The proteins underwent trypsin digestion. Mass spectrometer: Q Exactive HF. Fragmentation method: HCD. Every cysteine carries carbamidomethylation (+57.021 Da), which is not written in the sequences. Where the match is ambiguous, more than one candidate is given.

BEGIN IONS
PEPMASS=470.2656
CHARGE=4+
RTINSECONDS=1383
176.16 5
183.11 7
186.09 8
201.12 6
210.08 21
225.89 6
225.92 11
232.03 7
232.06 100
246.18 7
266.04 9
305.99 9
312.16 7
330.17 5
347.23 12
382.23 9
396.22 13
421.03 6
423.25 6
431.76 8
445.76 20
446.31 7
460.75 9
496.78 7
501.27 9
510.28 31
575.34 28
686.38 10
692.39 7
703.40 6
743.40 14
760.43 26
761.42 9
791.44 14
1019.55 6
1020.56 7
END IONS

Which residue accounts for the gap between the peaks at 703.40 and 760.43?
The spacing of 57.03 matches glycine (G), whose residue mass is 57.02.

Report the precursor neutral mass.
Multiplying (m/z − 1.00728) by 4 gives a neutral mass of 1877.033 Da.

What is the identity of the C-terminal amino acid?
Lysine, i.e. K.

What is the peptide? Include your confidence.
IKHPSEVVEVGQEVTVK
Posterior probability: 0.99

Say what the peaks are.
183.11,int VT-H2O
186.09,int GQ
201.12,int VT
246.18,y2
347.23,y3
396.22,b7++
445.76,b8++
501.27,b9-H2O++
510.28,b9++
575.34,y5
686.38,y6-NH3
703.40,y6
743.40,y7-NH3
760.43,y7
791.44,b7
1019.55,b9

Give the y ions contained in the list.
y2, y3, y5, y6 and y7.

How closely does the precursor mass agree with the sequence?
Calc. m/z 470.2637, error +4.0 ppm.

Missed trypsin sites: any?
Uncut after K2; total 1.